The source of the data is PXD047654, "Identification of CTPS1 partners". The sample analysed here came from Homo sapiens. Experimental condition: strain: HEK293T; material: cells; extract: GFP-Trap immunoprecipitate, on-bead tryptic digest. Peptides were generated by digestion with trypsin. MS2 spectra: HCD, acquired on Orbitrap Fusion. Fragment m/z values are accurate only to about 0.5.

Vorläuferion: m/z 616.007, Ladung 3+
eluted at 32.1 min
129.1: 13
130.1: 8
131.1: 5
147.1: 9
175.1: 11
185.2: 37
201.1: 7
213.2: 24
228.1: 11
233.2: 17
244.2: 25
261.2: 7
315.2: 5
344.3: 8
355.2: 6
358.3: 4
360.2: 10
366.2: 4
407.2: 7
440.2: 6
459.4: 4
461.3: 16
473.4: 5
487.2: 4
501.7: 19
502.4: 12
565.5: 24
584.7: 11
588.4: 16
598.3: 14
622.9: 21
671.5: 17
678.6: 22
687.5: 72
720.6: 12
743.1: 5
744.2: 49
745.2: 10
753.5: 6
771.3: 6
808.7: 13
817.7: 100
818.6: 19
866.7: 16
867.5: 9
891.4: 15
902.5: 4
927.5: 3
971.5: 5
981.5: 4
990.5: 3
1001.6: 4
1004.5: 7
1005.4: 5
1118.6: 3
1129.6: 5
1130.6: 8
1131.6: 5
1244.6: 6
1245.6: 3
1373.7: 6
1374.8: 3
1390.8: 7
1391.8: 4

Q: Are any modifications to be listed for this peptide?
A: No, there is none to report.

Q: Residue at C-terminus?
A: Lysine, symbol K.

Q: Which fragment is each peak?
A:
129.1: y1-H2O
147.1: y1
185.2: a2
213.2: b2
244.2: y2
355.2: y3-H2O
360.2: b3
473.4: b4
565.5: y10^2
622.9: y11^2
678.6: y12-H2O^2
687.5: y12^2
744.2: y13^2
808.7: y14-H2O^2
817.7: y14^2
866.7: y15^2 or y7-H2O
971.5: y8
1129.6: y10
1244.6: y11
1245.6: y11 M+1
1373.7: y12
1374.8: y12 M+1

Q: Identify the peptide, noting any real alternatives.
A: LVFLEDGTSQVRKEPK
Probability correct: 99%
Close rivals: n/a

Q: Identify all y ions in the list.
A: y1, y2, y8, y10, y11, y12, y13 and y14.

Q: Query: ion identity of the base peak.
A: Ion: y14^2. m/z: 817.7. Corresponds to the last 14 residues (FLEDGTSQVRKEPK), charge 2+.